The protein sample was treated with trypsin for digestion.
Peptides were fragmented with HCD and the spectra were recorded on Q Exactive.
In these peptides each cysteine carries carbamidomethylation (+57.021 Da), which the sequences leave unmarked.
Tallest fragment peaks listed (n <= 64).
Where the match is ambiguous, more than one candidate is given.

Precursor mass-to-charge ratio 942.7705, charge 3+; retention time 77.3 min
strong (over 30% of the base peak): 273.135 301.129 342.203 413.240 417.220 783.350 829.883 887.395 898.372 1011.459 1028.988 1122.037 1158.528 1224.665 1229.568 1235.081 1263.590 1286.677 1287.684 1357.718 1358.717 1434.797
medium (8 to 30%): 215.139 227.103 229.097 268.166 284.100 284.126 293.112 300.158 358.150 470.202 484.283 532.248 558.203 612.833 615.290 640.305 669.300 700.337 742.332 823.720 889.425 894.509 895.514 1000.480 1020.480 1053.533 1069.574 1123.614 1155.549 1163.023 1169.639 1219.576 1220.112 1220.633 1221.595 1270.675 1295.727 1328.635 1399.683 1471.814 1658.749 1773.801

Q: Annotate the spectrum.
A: 227.10 [int(PE)] | 273.14 [a2] | 284.10 [b2-NH3] | 284.13 [int(GPE)] | 301.13 [b2] | 342.20 [int(LLD)] | 358.15 [b3] | 417.22 [y3] | 470.20 [int(WGPE)] | 532.25 [y4] | 615.29 [y10^2] | 669.30 [y5] | 700.34 [y12^2] | 783.35 [y6] | 823.72 [y22^3] | 829.88 [y15^2] | 887.40 [y16^2] | 898.37 [y7] | 1000.48 [y18^2] | 1011.46 [y8] | 1020.48 [y19-NH3^2] | 1028.99 [y19^2] | 1053.53 [b9] | 1122.04 [y20^2] | 1158.53 [y9] | 1229.57 [y10] | 1235.08 [y22^2] | 1263.59 [y23^2] | 1328.64 [y11] | 1399.68 [y12] | 1658.75 [y15] | 1773.80 [y16]

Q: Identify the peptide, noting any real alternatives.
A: NWGPEWGLLDGSDAVAFIDNHDNQR
Conf.: 99%
Other candidates: none